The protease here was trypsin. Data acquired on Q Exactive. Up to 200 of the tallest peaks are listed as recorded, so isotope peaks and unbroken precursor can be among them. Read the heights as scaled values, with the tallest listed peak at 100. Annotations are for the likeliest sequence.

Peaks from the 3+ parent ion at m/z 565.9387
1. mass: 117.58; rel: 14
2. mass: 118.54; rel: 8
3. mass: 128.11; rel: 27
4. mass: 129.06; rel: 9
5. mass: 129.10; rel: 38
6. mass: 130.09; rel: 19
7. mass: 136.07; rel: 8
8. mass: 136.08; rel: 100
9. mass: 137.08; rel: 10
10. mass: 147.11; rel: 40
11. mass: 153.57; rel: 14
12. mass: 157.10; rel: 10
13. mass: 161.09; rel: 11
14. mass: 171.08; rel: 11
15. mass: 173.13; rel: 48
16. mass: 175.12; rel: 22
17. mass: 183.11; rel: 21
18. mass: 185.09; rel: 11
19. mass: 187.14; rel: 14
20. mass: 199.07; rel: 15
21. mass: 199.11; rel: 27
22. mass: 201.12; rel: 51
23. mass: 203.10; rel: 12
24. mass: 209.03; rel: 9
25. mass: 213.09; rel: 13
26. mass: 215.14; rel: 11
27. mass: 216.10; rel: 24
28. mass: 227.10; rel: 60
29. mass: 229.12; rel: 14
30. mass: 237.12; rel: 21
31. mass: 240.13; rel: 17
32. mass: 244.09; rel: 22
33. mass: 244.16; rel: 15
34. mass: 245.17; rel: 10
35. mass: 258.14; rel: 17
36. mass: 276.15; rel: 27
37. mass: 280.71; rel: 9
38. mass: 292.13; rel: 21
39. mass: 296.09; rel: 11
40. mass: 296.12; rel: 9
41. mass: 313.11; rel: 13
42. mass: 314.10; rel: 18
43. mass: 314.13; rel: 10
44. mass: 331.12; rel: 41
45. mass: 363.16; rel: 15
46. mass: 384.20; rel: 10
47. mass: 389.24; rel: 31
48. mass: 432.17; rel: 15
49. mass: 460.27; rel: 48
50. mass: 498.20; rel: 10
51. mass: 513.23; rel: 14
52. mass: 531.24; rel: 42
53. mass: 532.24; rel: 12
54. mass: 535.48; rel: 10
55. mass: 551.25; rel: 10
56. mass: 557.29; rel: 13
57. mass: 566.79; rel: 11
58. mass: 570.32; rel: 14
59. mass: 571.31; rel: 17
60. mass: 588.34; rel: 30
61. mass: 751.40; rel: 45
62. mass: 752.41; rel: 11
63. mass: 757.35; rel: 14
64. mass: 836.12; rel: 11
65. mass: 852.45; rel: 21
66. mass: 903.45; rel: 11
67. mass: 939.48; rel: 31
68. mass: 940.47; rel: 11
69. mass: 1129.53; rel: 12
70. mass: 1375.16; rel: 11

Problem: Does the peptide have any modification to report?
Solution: No, none to report.

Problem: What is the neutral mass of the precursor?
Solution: Neutral mass = 3 × (m/z − 1.00728) = 1694.794 Da.

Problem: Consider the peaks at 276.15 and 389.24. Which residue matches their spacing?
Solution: Gap of 113.09 observed, consistent with residue mass 113.08 for leucine or isoleucine (L/I).

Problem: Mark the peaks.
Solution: 147.11 y1, 276.15 y2, 389.24 y3, 460.27 y4, 588.34 y5, 751.40 y6, 852.45 y7, 939.48 y8, 201.12 b2, 531.24 b5, 129.10 y1-H2O, 130.09 y1-NH3, 258.14 y2-H2O, 570.32 y5-H2O, 571.31 y5-NH3, 183.11 b2-H2O, 513.23 b5-H2O, 173.13 a2, 185.09 internal-DP-CO, 199.11 internal-PE-CO, 213.09 internal-DP, 216.10 internal-SQ, 227.10 internal-PE, 244.09 internal-QD, 292.13 internal-YQ, 296.12 internal-PES-H2O, 313.11 internal-SQD-H2O, 314.13 internal-PES, 331.12 internal-SQD, 432.17 internal-TSQD, 136.08 immonium Y, 137.08 immonium Y isotope, 532.24 b5 isotope, 752.41 y6 isotope, 940.47 y8 isotope

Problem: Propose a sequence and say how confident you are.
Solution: VTSQDPESTYQALEK
Match confidence: 0.99

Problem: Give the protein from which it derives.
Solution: Chaperone protein ClpB (clpB, A0A0K2GCG7), residues 148 to 162.

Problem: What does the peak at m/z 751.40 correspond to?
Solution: You are looking at y6 at m/z 751.40, which corresponds to the last 6 residues (YQALEK), charge 1+.

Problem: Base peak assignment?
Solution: m/z 136.08 is labelled immonium Y, which refers to the immonium ion of tyrosine.

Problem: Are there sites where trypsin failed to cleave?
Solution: None present.